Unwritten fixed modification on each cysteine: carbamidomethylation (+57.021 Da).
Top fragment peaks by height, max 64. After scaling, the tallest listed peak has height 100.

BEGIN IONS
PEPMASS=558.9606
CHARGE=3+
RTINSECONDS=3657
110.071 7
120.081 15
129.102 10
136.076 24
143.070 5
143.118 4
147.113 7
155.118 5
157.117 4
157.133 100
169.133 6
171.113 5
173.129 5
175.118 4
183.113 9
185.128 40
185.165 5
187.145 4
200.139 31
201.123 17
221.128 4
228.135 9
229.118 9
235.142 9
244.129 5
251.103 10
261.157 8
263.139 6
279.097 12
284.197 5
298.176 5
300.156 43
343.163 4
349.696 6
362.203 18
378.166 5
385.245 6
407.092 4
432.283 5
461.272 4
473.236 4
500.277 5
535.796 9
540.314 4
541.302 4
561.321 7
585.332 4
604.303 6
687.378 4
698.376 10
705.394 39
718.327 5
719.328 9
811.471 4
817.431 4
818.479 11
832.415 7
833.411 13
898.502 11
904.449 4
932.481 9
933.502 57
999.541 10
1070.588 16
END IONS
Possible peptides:
1. NLDYVATSIHE[+14.0157]AVTK | 40%
2. NLDYVATSIHEAVTK[+14.0157] | 5%
Observed mass: 1673.860 Da
Marked peaks for the leading candidate:
147.113,y1
561.321,y5
349.696,y6 2+
811.471,y7
898.502,y8
999.541,y9
500.277,y9 2+
1070.588,y10
535.796,y10 2+
585.332,y11 2+
228.135,b2
343.163,b3
129.102,y1-H2O
201.123,y4-NH3 2+
200.139,a2
378.166,int DYV
110.071,imm. H
136.076,imm. Y

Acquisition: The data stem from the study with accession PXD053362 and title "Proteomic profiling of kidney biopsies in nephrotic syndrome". The sample was prepared from Homo sapiens. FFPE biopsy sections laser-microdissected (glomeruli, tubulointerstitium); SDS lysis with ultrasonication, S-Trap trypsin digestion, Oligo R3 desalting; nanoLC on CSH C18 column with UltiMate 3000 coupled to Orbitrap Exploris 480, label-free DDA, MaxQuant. Experimental condition: material: laser-microdissected kidney biopsy tissue (FFPE); clinical group: idiopathic nephrotic syndrome. Digested with trypsin. Spectra from Orbitrap Exploris 480, fragmentation method HCD.